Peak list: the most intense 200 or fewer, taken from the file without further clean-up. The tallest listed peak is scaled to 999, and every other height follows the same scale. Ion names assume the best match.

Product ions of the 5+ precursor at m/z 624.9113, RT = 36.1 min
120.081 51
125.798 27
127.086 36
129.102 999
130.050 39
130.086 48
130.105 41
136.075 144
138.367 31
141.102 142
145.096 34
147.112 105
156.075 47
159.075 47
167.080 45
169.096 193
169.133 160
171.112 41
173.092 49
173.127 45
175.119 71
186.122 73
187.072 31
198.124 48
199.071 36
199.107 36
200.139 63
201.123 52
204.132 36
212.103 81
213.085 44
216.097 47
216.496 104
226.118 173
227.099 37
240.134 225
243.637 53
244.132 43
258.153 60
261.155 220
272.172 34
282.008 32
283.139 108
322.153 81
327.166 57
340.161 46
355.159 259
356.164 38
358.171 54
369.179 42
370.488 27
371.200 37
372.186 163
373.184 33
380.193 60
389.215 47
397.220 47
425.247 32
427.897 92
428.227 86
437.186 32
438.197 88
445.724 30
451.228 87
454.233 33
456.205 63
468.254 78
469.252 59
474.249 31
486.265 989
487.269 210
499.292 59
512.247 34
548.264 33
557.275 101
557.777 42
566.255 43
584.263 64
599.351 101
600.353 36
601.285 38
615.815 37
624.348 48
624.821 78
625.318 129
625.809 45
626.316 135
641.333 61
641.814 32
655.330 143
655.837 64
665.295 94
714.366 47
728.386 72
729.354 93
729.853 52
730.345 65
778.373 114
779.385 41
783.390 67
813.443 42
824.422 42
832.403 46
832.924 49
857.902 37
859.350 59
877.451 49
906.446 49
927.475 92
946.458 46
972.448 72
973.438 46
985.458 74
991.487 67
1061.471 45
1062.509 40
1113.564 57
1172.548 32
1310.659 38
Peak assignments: {"147.11": "y1", "204.13": "y2", "261.16": "y3", "389.22": "y4", "486.27": "y5", "243.64": "y5^2", "599.35": "y6", "728.39": "y7", "946.46": "y9", "1061.47": "y10", "729.35": "y14^2", "857.90": "y17^2", "906.45": "y18^2", "199.07": "b2", "327.17": "b3", "456.21": "b4", "584.26": "b5", "783.39": "b7", "985.46": "b9", "1113.56": "b10", "557.28": "b10^2", "655.33": "b12^2", "832.40": "b16^2", "129.10": "y1-18", "130.09": "y1-17", "186.12": "y2-18", "244.13": "y3-17", "371.20": "y4-18", "372.19": "y4-17", "1172.55": "y11-17", "438.20": "b4-18", "566.26": "b5-18", "548.26": "b10-18^2", "240.13": "int PAA", "283.14": "int PQG", "340.16": "int PQGG", "355.16": "int PAAD", "397.22": "int PNGK", "512.25": "int PNGKD", "130.11": "y1-18 isotope", "356.16": "int PAAD isotope", "487.27": "y5 isotope", "557.78": "b10^2 isotope", "600.35": "y6 isotope", "655.84": "b12^2 isotope", "729.85": "y14^2 isotope"}
Peptide: (-17.03)-QSKEQAKSDKPVPAADPNGKDSMEIPQGGK 99%
Mods: cyclisation to pyroglutamate on the N-terminus
Formula: C131H214N38O48S
Monoisotopic mass: 3119.5193 Da
Mass error: +0.2 ppm
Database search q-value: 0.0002
Precursor neutral mass: 3119.520 Da

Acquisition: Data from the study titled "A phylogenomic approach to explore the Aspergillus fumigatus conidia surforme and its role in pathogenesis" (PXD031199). Protease for the digest: trypsin. Spectra were acquired on Q Exactive HF.